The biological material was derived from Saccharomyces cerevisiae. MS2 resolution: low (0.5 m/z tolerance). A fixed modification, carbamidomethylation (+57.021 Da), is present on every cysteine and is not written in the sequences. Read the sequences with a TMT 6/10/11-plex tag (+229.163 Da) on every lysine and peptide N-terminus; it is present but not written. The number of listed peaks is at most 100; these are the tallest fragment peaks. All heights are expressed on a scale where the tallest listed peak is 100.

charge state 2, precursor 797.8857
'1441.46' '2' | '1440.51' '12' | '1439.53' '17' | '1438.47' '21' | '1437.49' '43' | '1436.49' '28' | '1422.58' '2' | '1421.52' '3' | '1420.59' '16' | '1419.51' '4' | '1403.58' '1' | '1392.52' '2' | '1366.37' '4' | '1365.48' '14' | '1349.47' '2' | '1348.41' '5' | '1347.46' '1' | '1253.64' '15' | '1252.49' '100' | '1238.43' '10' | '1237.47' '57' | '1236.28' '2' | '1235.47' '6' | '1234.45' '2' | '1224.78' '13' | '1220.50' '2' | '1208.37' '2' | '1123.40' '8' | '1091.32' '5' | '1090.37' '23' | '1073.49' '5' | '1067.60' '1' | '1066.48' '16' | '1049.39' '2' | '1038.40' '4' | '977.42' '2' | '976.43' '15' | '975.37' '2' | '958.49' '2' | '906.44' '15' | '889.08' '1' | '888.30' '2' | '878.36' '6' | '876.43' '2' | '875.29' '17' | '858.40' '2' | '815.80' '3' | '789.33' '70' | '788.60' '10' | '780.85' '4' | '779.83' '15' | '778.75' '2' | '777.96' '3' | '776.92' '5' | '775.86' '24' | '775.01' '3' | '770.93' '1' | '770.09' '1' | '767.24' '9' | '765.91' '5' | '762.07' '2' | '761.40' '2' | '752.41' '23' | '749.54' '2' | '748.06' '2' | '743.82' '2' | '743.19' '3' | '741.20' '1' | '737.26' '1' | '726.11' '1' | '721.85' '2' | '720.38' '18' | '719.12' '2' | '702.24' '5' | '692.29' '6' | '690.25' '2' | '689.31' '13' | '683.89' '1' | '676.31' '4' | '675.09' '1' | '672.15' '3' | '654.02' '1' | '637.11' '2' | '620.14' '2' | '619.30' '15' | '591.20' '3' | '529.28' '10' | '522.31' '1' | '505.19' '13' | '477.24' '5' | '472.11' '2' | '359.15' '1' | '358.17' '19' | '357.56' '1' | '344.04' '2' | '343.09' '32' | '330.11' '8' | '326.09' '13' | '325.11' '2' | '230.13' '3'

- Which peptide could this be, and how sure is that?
  #1 QFNTWCGEPAR: near certain, 99%

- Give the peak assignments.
  b8 = 1252.49, y10 = 1237.47, y3 = 343.09, y9 = 1090.37, b1 = 358.17, b4 = 720.38, y7 = 875.29, b10 = 1420.59, b6 = 1066.48, b3 = 619.30, b8 iso1 = 1253.64, y8 = 976.43, b5 = 906.44, y6 = 689.31, y3-17 = 326.09, b2 = 505.19, y5 = 529.28, y10 iso1 = 1238.43, precursor-18(2+) = 788.60, b7 = 1123.40, a1 = 330.11, a5 = 878.36, b8-17 = 1235.47, a4 = 692.29, b4-18 = 702.24, a2 = 477.24, y9-17 = 1073.49, y9 iso1 = 1091.32, a6 = 1038.40, b10 iso1 = 1421.52, y6-17 = 672.15, a3 = 591.20, a10 = 1392.52, y8-18 = 958.49, y10-17 = 1220.50, y8 iso1 = 977.42, b8-18 = 1234.45, b3 iso1 = 620.14, b8-17 iso1 = 1236.28, y7 iso1 = 876.43, y6 iso1 = 690.25, b6 iso1 = 1067.60, b1 iso1 = 359.15